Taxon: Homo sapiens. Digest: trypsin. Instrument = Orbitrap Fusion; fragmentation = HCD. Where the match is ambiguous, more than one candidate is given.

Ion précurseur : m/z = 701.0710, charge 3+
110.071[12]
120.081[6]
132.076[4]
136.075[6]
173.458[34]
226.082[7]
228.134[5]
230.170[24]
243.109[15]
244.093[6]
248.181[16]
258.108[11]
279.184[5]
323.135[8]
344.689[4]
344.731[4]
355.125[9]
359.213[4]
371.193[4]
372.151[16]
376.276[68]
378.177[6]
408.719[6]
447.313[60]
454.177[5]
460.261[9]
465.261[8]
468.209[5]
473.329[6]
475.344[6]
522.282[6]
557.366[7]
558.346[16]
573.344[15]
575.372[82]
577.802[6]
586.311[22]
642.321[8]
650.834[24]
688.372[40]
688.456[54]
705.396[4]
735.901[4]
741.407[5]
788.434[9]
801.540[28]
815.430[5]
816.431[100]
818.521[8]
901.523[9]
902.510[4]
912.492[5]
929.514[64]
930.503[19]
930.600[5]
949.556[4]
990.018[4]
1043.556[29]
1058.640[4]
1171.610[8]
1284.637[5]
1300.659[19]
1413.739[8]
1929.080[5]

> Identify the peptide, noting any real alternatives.
[TMT6plex]-ETLDQINQELIQAK[TMT6plex] [confident]

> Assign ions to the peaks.
228.134 internal IN; 230.170 tag ion; 243.109 internal NQ; 244.093 internal DQ; 258.108 internal QE; 344.731 y4^2; 359.213 b1; 371.193 internal QEL; 372.151 internal NQE; 376.276 y1; 447.313 y2; 460.261 b2; 558.346 y3-NH3; 573.344 b3; 575.372 y3; 688.372 b4; 688.456 y4; 788.434 a5; 801.540 y5; 816.431 b5; 901.523 a6; 912.492 b6-NH3; 929.514 b6; 1043.556 b7; 1058.640 y7; 1171.610 b8; 1300.659 b9; 1413.739 b10

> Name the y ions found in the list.
y1, y2, y3, y4, y5 and y7.

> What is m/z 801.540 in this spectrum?
The signal at m/z 801.540 is annotated y5: the last 5 residues (LIQAK), charge 1+.

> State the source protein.
E3 ubiquitin-protein ligase RNF213 (RNF213, Q63HN8), residues 1391 to 1404.

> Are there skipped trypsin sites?
Count: 0.